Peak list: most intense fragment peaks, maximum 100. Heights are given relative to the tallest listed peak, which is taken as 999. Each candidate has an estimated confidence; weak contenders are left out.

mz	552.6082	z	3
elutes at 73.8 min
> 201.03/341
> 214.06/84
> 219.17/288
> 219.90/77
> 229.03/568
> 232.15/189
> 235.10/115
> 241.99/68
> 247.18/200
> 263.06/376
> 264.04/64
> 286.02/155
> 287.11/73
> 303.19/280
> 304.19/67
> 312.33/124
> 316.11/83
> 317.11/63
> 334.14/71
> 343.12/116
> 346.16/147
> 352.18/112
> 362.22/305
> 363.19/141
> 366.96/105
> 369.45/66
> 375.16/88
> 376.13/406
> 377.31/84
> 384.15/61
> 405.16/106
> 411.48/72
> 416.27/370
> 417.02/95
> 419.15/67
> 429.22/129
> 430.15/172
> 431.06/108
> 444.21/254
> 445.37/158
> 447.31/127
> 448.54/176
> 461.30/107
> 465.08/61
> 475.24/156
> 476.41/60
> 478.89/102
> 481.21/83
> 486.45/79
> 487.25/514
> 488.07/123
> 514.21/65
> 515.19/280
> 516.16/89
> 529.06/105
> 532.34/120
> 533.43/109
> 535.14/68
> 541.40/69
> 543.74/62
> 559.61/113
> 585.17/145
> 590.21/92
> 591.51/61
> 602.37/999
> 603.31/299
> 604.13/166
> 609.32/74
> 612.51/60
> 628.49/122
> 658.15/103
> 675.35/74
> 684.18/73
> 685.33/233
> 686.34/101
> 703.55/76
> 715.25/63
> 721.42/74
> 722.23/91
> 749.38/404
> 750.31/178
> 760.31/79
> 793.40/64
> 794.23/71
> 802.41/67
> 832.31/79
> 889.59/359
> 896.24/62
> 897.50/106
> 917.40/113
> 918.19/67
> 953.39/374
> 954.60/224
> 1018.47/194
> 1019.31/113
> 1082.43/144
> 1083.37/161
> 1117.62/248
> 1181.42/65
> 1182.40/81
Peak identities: 303.19 -> y2 +QR | 416.27 -> y3 +L | 487.25 -> y4 +A | 602.37 -> y5 +D | 749.38 -> y6 +M(ox) | 375.16 -> y6++ | 953.39 -> y8 +GF | 1082.43 -> y9 +E | 1181.42 -> y10 +V | 591.51 -> y10++ | 229.03 -> b2 +ID | 376.13 -> b3 +F | 475.24 -> b4 +V | 760.31 -> b7 +VEG | 685.33 -> b6-H2O | 201.03 -> a2 | 675.35 -> a6 | 377.31 -> b3 13C | 476.41 -> b4 13C | 488.07 -> y4 13C | 603.31 -> y5 13C | 686.34 -> b6-H2O 13C | 750.31 -> y6 13C
What it could be: {"IDFVVEGFM(ox)DALQR": "almost certain"}
PTMs: oxidation on M9
Chemical formula: C74H114N18O23S
Calculated mass: 1654.8025 Da
Share of listed intensity explained: 39%
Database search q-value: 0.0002
Precursor neutral mass: 1654.803 Da
Order not fixed by the main ion series: I1-D2, Q13-R14

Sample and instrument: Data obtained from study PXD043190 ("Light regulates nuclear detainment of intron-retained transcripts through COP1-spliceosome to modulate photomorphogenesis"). The sample comes from Arabidopsis thaliana. The protein sample was treated with trypsin for digestion. Instrument: Orbitrap Fusion (fragmentation by HCD). Fragments were measured at unit resolution, so match them within 0.5 m/z.